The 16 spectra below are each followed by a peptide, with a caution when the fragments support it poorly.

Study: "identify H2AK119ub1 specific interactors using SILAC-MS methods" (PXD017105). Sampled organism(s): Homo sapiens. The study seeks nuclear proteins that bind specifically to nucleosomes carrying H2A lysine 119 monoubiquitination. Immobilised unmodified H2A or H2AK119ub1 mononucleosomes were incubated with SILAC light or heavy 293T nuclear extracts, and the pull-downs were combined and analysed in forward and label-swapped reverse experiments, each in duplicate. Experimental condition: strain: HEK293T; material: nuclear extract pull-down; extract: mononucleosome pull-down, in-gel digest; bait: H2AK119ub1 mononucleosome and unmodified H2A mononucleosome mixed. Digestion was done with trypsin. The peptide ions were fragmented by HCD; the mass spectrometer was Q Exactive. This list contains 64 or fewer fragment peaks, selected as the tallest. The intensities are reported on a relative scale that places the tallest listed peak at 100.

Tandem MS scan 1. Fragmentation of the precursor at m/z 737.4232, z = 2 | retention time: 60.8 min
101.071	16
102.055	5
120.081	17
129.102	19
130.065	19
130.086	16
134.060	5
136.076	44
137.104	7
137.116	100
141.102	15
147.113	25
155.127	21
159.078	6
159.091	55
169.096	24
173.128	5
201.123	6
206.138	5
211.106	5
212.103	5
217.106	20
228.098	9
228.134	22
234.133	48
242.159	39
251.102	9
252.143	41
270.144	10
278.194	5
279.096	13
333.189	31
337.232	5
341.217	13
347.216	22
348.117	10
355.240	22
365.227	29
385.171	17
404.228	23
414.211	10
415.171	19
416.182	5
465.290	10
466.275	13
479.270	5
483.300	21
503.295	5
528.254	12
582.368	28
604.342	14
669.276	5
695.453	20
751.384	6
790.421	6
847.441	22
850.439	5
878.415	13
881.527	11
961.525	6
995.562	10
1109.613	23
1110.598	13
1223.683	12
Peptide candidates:
- DK[Label:13C(6)15N(2)]INNWIVQLSK[Label:13C(6)15N(2)]: near certain, 99%
Neutral mass: 1472.832 Da
Marked peaks: Imm-Q (101.071) | y1-H2O (137.116) | y1 (155.127) | Imm-W (159.091) | b2-H2O (234.133) | y2 (242.159) | b2 (252.143) | a3 (337.232) | internal-IVQ (341.217) | b3-H2O (347.216) | y3 (355.240) | b3 (365.227) | internal-NWI (414.211) | internal-NNW (415.171) | y4-H2O (465.290) | y4-NH3 (466.275) | b4 (479.270) | y4 (483.300) | internal-INNW (528.254) | y5 (582.368) | y6 (695.453) | y7 (881.527) | y8 (995.562) | y9 (1109.613)

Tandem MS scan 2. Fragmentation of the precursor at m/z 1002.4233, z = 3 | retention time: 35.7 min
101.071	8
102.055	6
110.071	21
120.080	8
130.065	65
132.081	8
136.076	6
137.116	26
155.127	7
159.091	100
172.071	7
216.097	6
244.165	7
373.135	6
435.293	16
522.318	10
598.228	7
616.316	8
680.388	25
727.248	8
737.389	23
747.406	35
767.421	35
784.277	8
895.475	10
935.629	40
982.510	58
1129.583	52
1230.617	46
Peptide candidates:
- GNSSDHEGC[Carbamidomethyl]WNEESWTFSQSGTSGSK[Label:13C(6)15N(2)]K[Label:13C(6)15N(2)]: very likely, 90%
Neutral mass: 3004.248 Da
Marked peaks: Imm-Q (101.071) | Imm-E (102.055) | Imm-H (110.071) | Imm-F (120.080) | y1-H2O (137.116) | y1 (155.127) | Imm-W (159.091) | b2 (172.071) | internal-SQ (216.097) | internal-NEE (373.135) | y4 (435.293) | y5 (522.318) | b6 (598.228) | y7 (680.388) | y8 (767.421) | b8 (784.277) | y9 (895.475) | y10 (982.510) | y11 (1129.583) | y12 (1230.617)

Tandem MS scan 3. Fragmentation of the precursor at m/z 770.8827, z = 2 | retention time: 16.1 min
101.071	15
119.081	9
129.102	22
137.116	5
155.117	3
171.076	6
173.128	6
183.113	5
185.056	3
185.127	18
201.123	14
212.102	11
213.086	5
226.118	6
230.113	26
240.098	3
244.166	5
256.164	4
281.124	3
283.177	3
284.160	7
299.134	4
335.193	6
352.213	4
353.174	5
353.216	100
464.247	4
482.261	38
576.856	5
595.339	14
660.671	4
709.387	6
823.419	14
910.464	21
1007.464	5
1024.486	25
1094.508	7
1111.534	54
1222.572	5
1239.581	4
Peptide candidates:
- LSTQSNSNNIEPAR[Label:13C(6)15N(4)]: near certain, 99%
Neutral mass: 1539.751 Da
Marked peaks: Imm-Q (101.071) | a2 (173.128) | b2-H2O (183.113) | y1 (185.127) | b2 (201.123) | internal-TQ-H2O (212.102) | internal-TQ (230.113) | y2 (256.164) | b3-H2O (284.160) | y3 (353.216) | y4-H2O (464.247) | y4 (482.261) | y5 (595.339) | y6 (709.387) | y7 (823.419) | y8 (910.464) | y9-NH3 (1007.464) | y9 (1024.486) | y10-NH3 (1094.508) | y10 (1111.534) | y11-NH3 (1222.572) | y11 (1239.581)

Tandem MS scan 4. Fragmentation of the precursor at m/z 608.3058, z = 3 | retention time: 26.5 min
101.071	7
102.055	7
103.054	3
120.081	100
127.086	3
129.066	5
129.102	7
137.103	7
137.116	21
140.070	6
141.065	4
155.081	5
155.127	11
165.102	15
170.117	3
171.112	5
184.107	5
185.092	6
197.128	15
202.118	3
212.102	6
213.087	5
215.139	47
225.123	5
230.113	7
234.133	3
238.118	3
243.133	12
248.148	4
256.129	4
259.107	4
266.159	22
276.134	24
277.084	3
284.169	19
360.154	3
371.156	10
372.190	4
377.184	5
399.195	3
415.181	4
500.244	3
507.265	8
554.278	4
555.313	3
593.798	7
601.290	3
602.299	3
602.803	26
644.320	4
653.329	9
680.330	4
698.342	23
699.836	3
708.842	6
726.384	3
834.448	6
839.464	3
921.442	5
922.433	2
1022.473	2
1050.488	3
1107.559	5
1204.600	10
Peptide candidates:
- ELFQTPGTDK[Label:13C(6)15N(2)]PTTDEK[Label:13C(6)15N(2)]: near certain, 99%
Neutral mass: 1821.896 Da
Marked peaks: Imm-Q (101.071) | a1 (102.055) | Imm-F (120.081) | internal-PG-CO (127.086) | y1-H2O (137.116) | internal-PG (155.081) | y1 (155.127) | internal-QT-CO (202.118) | internal-QT-H2O (212.102) | a2 (215.139) | b2-H2O (225.123) | internal-QT (230.113) | internal-TPG-H2O (238.118) | b2 (243.133) | internal-TPG (256.129) | y2-H2O (266.159) | internal-FQ (276.134) | y2 (284.169) | internal-PGTD (371.156) | b3-H2O (372.190) | internal-FQT (377.184) | y3 (399.195) | internal-PTTD (415.181) | y4 (500.244) | internal-PGTDK[Label:13C(6)15N(2)] (507.265) | y10++ (554.278) | y11-H2O++ (593.798) | y5 (601.290) | parent-H2O+++ (602.299) | y11++ (602.803) | y12-H2O++ (644.320) | y12++ (653.329) | y6-H2O (680.330) | y6 (698.342) | y13-NH3++ (708.842) | y7 (834.448) | y11 (1204.600)

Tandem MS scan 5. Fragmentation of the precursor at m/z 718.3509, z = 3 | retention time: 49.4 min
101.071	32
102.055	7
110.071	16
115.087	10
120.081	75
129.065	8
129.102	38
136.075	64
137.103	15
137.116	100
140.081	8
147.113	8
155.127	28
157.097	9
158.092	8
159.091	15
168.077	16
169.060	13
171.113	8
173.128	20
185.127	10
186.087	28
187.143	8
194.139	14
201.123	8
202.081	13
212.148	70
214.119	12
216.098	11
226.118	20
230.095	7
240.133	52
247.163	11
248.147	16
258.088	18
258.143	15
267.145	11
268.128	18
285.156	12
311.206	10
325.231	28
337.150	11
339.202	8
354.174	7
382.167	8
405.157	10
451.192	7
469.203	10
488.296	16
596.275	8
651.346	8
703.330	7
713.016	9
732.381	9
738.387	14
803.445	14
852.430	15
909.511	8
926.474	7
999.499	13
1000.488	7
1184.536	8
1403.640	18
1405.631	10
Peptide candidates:
- QGVNSQK[Label:13C(6)15N(2)]PC[Carbamidomethyl]FFNSYYIGK[Label:13C(6)15N(2)]: near certain, 99%
Neutral mass: 2152.031 Da
Marked peaks: a1 (101.071) | Imm-F (120.081) | internal-GV-CO (129.102) | Imm-Y (136.075) | y1-H2O (137.116) | y1 (155.127) | internal-GV (157.097) | a2 (158.092) | b2-H2O (168.077) | b2-NH3 (169.060) | internal-IG (171.113) | b2 (186.087) | y2-H2O (194.139) | internal-NS (202.081) | y2 (212.148) | internal-VN (214.119) | internal-SQ (216.098) | internal-PC[Carbamidomethyl]-CO (230.095) | internal-PC[Carbamidomethyl] (258.088) | b3-H2O (267.145) | b3-NH3 (268.128) | b3 (285.156) | y3 (325.231) | b4-NH3 (382.167) | internal-PC[Carbamidomethyl]F (405.157) | b5-NH3 (469.203) | y4 (488.296) | b6-H2O (596.275) | b7-H2O (732.381) | y6 (738.387) | y7 (852.430) | y8 (999.499) | y11 (1403.640)

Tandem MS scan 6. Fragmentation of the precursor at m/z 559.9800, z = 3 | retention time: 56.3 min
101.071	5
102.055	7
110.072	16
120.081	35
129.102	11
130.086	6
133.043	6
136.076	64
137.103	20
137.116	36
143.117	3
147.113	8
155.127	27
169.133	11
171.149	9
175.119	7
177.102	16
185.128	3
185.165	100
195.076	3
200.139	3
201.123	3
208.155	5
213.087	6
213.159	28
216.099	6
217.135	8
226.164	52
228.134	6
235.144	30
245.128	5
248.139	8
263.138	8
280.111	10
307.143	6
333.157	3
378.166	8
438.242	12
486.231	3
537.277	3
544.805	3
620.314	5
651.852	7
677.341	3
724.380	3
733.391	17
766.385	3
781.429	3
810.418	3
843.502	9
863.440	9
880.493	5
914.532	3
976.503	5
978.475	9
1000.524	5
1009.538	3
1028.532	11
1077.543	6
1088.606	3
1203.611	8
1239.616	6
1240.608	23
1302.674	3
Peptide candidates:
- LVYVDLLR[Label:13C(6)15N(4)]EEPDAK[Label:13C(6)15N(2)]: near certain, 99%
Neutral mass: 1676.918 Da
Marked peaks: Imm-E (102.055) | Imm-Y (136.076) | y1-H2O (137.116) | y1 (155.127) | a2 (185.165) | y2-H2O (208.155) | internal-PD (213.087) | b2 (213.159) | y2 (226.164) | internal-VY-CO (235.144) | internal-VY (263.138) | internal-YVD (378.166) | y4 (438.242) | y9++ (544.805) | y11++ (651.852) | y12-H2O++ (724.380) | y12++ (733.391) | y9 (1088.606)

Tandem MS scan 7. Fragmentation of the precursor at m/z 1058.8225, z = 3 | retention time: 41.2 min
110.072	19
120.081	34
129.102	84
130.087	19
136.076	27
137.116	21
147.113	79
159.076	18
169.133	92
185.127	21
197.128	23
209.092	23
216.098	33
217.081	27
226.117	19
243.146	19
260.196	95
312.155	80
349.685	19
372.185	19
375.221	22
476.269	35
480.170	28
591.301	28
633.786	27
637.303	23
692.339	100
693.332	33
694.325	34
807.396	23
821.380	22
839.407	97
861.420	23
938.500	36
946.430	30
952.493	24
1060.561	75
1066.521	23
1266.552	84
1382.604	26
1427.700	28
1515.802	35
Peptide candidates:
- NKEQH[Carbamidomethyl]LSENEPVDTNSDNNLFTDTDLK: toss-up, 50%
- NKEQHLSE[Carbamidomethyl]NEPVDTNSDNNLFTDTDLK: long shot, 10%
- NKEQHLSENE[Carbamidomethyl]PVDTNSDNNLFTDTDLK: long shot, 10%
- NKE[Carbamidomethyl]QHLSENEPVDTNSDNNLFTDTDLK: long shot, 5%
These differ only in where the modification sits.
Neutral mass: 3173.446 Da
Marked peaks (top candidate): Imm-H (110.072) | Imm-F (120.081) | y1-H2O (129.102) | y1-NH3 (130.087) | y1 (147.113) | internal-PV-CO (169.133) | internal-PV (197.128) | internal-TN (216.098) | internal-SE (217.081) | b2-NH3 (226.117) | b2 (243.146) | y2 (260.196) | internal-PVD (312.155) | b3 (372.185) | y3 (375.221) | y4 (476.269) | y5 (591.301) | b10++ (633.786) | y6 (692.339) | b5 (694.325) | b6 (807.396) | y7 (839.407) | y17-NH3++ (946.430) | y8 (952.493) | y9 (1066.521) | b10 (1266.552)

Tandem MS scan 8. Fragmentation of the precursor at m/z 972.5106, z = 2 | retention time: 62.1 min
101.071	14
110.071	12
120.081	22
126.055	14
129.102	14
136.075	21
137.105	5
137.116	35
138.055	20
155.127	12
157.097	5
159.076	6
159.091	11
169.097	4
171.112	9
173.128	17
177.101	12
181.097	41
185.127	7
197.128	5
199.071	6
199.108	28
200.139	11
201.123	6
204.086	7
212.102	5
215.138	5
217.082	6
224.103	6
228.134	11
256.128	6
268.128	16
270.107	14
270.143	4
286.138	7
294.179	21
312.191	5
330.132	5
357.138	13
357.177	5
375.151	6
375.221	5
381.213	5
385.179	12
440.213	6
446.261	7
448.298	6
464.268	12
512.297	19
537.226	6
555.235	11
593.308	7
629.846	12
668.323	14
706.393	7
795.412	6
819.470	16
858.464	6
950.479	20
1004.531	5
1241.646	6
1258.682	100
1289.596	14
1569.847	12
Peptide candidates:
- ESASPTIPNLDLLEAHTK[Label:13C(6)15N(2)]: very likely, 90%
Neutral mass: 1943.007 Da
Marked peaks: Imm-H (110.071) | y1-H2O (137.116) | y1 (155.127) | b2-H2O (199.071) | b2 (217.082) | internal-ASP (256.128) | internal-SPT-H2O (268.128) | b3-H2O (270.107) | internal-SPT (286.138) | internal-PTI-H2O (294.179) | internal-PTI (312.191) | b4-H2O (357.138) | internal-ASPT (357.177) | b4 (375.151) | y3-H2O (375.221) | internal-PNLD (440.213) | y4-H2O (446.261) | y4 (464.268) | b6-H2O (555.235) | y5 (593.308) | y11++ (629.846) | b7-H2O (668.323) | y6 (706.393) | y7 (819.470) | y11-NH3 (1241.646) | y11 (1258.682) | y14 (1569.847)

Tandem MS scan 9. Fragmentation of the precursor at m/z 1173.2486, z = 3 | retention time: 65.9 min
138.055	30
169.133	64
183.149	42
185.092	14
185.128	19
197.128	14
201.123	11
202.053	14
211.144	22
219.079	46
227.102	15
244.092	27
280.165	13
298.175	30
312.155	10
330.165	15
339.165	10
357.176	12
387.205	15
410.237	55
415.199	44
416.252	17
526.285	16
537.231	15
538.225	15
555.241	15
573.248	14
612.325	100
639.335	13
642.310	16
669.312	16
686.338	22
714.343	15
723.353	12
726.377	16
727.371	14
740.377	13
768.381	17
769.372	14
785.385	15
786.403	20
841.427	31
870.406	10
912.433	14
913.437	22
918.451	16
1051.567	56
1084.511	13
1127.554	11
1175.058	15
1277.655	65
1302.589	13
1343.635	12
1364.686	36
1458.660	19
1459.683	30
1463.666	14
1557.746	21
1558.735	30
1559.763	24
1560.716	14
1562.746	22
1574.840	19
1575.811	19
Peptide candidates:
- AM[Oxidation]PVPTTPEFQSPVTTDQPISPEPITQPSC[Carbamidomethyl]IK[Label:13C(6)15N(2)]: very likely, 90%
Neutral mass: 3516.724 Da
Marked peaks: b2 (219.079) | internal-VPT-H2O (280.165) | internal-VPT (298.175) | a4 (387.205) | b4 (415.199) | y9++ (526.285) | y5 (612.325) | y11++ (639.335) | b7 (714.343) | y6-NH3 (723.353) | y6 (740.377) | y7 (841.427) | y9 (1051.567) | y11 (1277.655) | b12 (1302.589) | y12 (1364.686) | y14 (1574.840)

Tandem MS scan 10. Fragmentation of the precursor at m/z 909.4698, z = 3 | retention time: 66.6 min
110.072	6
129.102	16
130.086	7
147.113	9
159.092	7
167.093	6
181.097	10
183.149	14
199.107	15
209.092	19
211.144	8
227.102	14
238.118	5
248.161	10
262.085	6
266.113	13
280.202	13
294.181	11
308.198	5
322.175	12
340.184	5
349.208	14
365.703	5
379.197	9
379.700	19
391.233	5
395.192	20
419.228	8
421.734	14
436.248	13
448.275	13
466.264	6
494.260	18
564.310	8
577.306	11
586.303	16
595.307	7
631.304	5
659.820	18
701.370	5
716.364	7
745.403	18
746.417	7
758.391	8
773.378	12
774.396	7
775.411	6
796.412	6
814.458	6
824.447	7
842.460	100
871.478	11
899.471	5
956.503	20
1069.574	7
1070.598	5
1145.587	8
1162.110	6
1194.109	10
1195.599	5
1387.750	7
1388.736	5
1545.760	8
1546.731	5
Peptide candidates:
- EPLPPIQQH[Carbamidomethyl]IWNM[Oxidation]LNPPAEVTTK: toss-up, 60%
- EPLPPIQQH[Carbamidomethyl]IW[Oxidation]NMLNPPAEVTTK: long shot, 5%
These differ only in where the modification sits.
Neutral mass: 2725.388 Da
Marked peaks (top candidate): Imm-H (110.072) | y1-H2O (129.102) | y1-NH3 (130.086) | y1 (147.113) | Imm-W (159.092) | internal-PL-CO (183.149) | a2 (199.107) | b2-H2O (209.092) | internal-PL (211.144) | b2 (227.102) | y2 (248.161) | internal-NM[Oxidation] (262.085) | internal-PLP (308.198) | b3-H2O (322.175) | b3 (340.184) | y3 (349.208) | internal-PPAE (395.192) | b4-H2O (419.228) | y8++ (421.734) | y4 (448.275) | internal-PPAEV (494.260) | internal-PPIQQ (564.310) | internal-PPAEVT (595.307) | y7 (745.403) | internal-PPIQQH[Carbamidomethyl] (758.391) | y20+++ (796.412) | y8-H2O (824.447) | y8 (842.460) | y9 (956.503) | y19++ (1145.587) | y20-CH4SO++ (1162.110) | y20++ (1194.109)

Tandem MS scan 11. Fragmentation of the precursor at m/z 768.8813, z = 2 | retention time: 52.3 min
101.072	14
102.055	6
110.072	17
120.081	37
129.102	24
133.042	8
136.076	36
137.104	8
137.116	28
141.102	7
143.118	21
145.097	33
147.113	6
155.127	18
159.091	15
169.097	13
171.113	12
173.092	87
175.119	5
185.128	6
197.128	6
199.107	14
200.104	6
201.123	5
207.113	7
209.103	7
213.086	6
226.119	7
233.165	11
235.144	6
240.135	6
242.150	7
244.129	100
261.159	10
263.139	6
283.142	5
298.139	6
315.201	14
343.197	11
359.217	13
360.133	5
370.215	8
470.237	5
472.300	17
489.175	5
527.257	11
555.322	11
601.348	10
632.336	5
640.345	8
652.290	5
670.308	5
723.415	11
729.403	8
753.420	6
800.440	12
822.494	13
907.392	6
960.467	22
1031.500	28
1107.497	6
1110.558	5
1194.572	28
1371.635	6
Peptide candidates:
- TAAVYAC[Carbamidomethyl]AQELGFK[Label:13C(6)15N(2)]: near certain, 99%
Neutral mass: 1535.748 Da
Marked peaks: Imm-Q (101.072) | Imm-E (102.055) | Imm-F (120.081) | Imm-C(cam) (133.042) | Imm-Y (136.076) | y1-H2O (137.116) | internal-AV-CO (143.118) | a2 (145.097) | y1 (155.127) | internal-AV (171.113) | b2 (173.092) | internal-AQ (200.104) | b3-H2O (226.119) | internal-VY-CO (235.144) | internal-AAV (242.150) | b3 (244.129) | internal-VY (263.139) | a4 (315.201) | b4 (343.197) | y3 (359.217) | internal-C[Carbamidomethyl]AQ (360.133) | y4 (472.300) | internal-C[Carbamidomethyl]AQE (489.175) | y5 (601.348) | y6 (729.403) | y7 (800.440) | y8 (960.467) | y9 (1031.500) | y10 (1194.572)

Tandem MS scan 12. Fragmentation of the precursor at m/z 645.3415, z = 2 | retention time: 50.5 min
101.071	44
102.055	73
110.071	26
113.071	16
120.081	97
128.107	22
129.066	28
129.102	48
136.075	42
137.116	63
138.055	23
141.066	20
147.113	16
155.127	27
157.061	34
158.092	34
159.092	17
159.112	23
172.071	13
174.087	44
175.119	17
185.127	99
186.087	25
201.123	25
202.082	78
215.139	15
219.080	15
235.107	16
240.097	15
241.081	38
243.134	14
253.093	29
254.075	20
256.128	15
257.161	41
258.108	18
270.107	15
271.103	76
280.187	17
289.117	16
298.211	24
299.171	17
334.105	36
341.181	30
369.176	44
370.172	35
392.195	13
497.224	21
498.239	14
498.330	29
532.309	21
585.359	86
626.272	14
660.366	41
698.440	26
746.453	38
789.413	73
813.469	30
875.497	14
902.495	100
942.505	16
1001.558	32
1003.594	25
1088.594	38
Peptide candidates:
- NSSVLEQSFLR[Label:13C(6)15N(4)]: near certain, 99%
Neutral mass: 1288.668 Da
Marked peaks: Imm-Q (101.071) | Imm-E (102.055) | Imm-F (120.081) | a2 (174.087) | y1 (185.127) | b2 (202.082) | b3-H2O (271.103) | b3 (289.117) | y2 (298.211) | b4-H2O (370.172) | y4 (532.309) | y5 (660.366) | y6 (789.413) | y7 (902.495) | y8 (1001.558) | y9 (1088.594)

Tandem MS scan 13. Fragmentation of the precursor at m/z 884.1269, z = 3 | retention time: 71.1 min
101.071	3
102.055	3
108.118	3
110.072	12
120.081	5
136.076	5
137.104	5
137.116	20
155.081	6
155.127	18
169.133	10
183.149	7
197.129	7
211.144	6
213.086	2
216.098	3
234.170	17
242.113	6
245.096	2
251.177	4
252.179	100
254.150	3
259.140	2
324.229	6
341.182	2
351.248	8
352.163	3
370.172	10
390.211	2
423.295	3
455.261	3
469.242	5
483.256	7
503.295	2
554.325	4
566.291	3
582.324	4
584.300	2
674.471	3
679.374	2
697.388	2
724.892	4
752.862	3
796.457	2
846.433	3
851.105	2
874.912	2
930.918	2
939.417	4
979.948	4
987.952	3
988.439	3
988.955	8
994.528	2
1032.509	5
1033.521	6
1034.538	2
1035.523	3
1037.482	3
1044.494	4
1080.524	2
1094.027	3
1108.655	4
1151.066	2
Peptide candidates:
- VPGSQLTLGYMEEHGFTEPILVPK[Label:13C(6)15N(2)]: near certain, 99%
Neutral mass: 2649.359 Da
Marked peaks: Imm-Q (101.071) | Imm-E (102.055) | Imm-H (110.072) | Imm-F (120.081) | Imm-Y (136.076) | y1-H2O (137.116) | internal-PG (155.081) | y1 (155.127) | a2 (169.133) | internal-PI-CO (183.149) | b2 (197.129) | internal-PI (211.144) | internal-SQ (216.098) | y2-H2O (234.170) | internal-PGS (242.113) | y2 (252.179) | b3 (254.150) | internal-PIL (324.229) | b4 (341.182) | y3 (351.248) | internal-PGSQ (370.172) | internal-PILV (423.295) | b5 (469.242) | internal-PGSQL (483.256) | a6 (554.325) | b6 (582.324) | internal-PGSQLT (584.300) | y6 (674.471) | b8 (796.457) | y23+++ (851.105) | b18-H2O++ (979.948) | b18++ (988.955) | b19++ (1037.482) | b20++ (1094.027) | y10 (1108.655)

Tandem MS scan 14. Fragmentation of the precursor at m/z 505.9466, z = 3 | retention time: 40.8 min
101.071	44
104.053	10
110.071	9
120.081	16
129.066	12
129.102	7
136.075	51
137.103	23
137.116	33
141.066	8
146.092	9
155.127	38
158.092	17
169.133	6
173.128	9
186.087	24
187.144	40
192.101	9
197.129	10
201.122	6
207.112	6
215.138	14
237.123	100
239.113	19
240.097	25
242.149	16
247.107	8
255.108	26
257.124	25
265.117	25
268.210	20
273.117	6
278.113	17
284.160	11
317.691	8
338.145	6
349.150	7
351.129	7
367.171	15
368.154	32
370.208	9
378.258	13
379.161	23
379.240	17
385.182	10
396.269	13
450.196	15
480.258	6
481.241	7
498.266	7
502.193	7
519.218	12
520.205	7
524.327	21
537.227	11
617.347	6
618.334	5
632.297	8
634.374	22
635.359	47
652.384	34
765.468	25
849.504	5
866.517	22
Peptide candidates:
- TYNASITLQQQLK[Label:13C(6)15N(2)]: near certain, 99%
Neutral mass: 1514.818 Da
Marked peaks: Imm-Q (101.071) | Imm-Y (136.075) | y1-H2O (137.116) | y1 (155.127) | internal-NA-CO (158.092) | internal-SI-CO (173.128) | internal-NA (186.087) | internal-IT-CO (187.144) | internal-IT-H2O (197.129) | internal-SI (201.122) | internal-IT (215.138) | a2 (237.123) | internal-LQ (242.149) | b2-H2O (247.107) | internal-NAS-H2O (255.108) | internal-QQ (257.124) | b2 (265.117) | y2 (268.210) | internal-NAS (273.117) | internal-YN (278.113) | internal-YNA (349.150) | internal-LQQ (370.208) | y3-H2O (378.258) | b3 (379.161) | y3-NH3 (379.240) | internal-QQQ (385.182) | y3 (396.269) | b4 (450.196) | internal-LQQQ (498.266) | b5-H2O (519.218) | b5-NH3 (520.205) | y4 (524.327) | b5 (537.227) | b6-H2O (632.297) | y5-NH3 (635.359) | y5 (652.384) | y6 (765.468) | y7 (866.517)

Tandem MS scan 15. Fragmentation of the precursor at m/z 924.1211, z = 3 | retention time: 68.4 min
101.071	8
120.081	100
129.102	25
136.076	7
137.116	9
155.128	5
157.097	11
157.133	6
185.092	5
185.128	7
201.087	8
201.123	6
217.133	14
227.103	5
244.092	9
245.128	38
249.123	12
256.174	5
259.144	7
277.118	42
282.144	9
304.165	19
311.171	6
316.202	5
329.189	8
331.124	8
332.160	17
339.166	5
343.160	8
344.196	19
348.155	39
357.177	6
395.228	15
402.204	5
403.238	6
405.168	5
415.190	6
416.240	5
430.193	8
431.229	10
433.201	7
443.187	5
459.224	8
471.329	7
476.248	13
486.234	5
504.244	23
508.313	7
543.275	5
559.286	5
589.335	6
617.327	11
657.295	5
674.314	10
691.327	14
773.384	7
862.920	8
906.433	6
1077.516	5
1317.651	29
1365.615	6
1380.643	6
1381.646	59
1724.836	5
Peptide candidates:
- GVFEAIVDQSPFVPEETM[Oxidation]EEQK[Label:13C(6)15N(2)]TK[Label:13C(6)15N(2)]: very likely, 90%
Neutral mass: 2769.341 Da
Marked peaks: Imm-Q (101.071) | Imm-F (120.081) | a2 (129.102) | y1-H2O (137.116) | y1 (155.128) | b2 (157.097) | y2 (256.174) | b3 (304.165) | internal-DQS (331.124) | internal-SPF (332.160) | internal-VDQ (343.160) | internal-PFV (344.196) | internal-FEA (348.155) | internal-VDQS (430.193) | internal-SPFV (431.229) | a5 (476.248) | b5-H2O (486.234) | b5 (504.244) | a6 (589.335) | b6 (617.327) | y11++ (691.327) | y14++ (862.920) | y15++ (906.433) | y18++ (1077.516) | y11-CH4SO (1317.651) | y11 (1381.646) | y14 (1724.836)

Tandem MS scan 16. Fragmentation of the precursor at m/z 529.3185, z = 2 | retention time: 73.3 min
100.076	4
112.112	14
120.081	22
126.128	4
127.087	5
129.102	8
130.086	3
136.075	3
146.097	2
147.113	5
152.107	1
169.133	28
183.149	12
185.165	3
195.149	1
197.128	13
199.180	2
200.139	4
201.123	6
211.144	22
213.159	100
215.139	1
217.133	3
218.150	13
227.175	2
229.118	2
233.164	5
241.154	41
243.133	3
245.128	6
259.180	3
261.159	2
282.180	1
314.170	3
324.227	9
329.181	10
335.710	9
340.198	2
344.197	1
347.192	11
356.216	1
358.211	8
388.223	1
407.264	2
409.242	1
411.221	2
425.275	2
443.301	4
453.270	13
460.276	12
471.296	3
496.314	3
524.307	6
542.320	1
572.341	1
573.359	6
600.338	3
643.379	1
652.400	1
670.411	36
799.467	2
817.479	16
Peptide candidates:
- [Delta:H(2)C(2)]-TLFPLIEAK: likely, 80%
Neutral mass: 1056.622 Da
Marked peaks: a1 (100.076) | Imm-F (120.081) | y1-H2O (129.102) | y1-NH3 (130.086) | y1 (147.113) | internal-PL-CO (183.149) | internal-LI-CO (199.180) | y2-H2O (200.139) | y2-NH3 (201.123) | internal-PL (211.144) | a2 (213.159) | internal-IE-CO (215.139) | internal-FP-CO (217.133) | y2 (218.150) | internal-LI (227.175) | internal-LF-CO (233.164) | b2 (241.154) | internal-IE (243.133) | internal-FP (245.128) | internal-LF (261.159) | internal-IEA (314.170) | internal-PLI (324.227) | y3-H2O (329.181) | y6++ (335.710) | y3 (347.192) | internal-LIE (356.216) | internal-LFP (358.211) | b3 (388.223) | y7++ (409.242) | internal-PLIE (453.270) | y4 (460.276) | internal-LFPL (471.296) | internal-PLIEA (524.307) | y5 (573.359) | y6-H2O (652.400) | y6 (670.411) | y7-H2O (799.467) | y7 (817.479)